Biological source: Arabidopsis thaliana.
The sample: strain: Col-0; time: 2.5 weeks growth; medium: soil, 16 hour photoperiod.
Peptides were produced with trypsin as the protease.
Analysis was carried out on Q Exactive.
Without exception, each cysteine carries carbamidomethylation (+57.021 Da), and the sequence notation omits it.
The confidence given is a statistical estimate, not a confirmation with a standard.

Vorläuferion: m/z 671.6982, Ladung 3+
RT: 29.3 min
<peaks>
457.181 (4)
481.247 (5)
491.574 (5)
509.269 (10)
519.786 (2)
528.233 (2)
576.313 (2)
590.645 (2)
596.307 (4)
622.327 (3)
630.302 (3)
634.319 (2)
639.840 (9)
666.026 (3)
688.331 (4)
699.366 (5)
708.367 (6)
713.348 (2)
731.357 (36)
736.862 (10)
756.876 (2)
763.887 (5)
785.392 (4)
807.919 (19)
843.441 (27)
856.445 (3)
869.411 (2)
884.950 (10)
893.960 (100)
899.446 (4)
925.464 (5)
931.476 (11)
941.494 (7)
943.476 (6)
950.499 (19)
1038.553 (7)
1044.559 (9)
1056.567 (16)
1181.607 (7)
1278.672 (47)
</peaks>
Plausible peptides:
1. ILTAAQHPHLSIPETEAGK	very strong, 99%
Modified residues: none | Elemental formula: C89H145N25O28 | Theoretical neutral mass: 2012.0691 Da | Precursor mass error: +1.8 ppm | Cleavages seen: 10 of 18 | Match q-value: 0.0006 | Measured neutral mass: 2012.073 Da | Residues whose order the peaks leave open: A5-Q6, S11-I12, P13-K19
Assigned peaks:
* 893.96 = y17(2+)
* 1278.67 = y12
* 731.36 = y7
* 843.44 = y16(2+)
* 807.92 = y15(2+)
* 950.50 = y18(2+)
* 931.48 = y9
* 884.95 = y17-18(2+)
* 1044.56 = y10
* 639.84 = y12(2+)
* 941.49 = y18-18(2+)
* 1181.61 = y11
* 708.37 = y13(2+)
* 699.37 = y13-18(2+)
* 763.89 = y14-17(2+)
* 596.31 = y17(3+)
* 666.03 = precursor-17(3+)
* 713.35 = y7-18
* 528.23 = int(PETEA)
* 576.31 = b11-18(2+)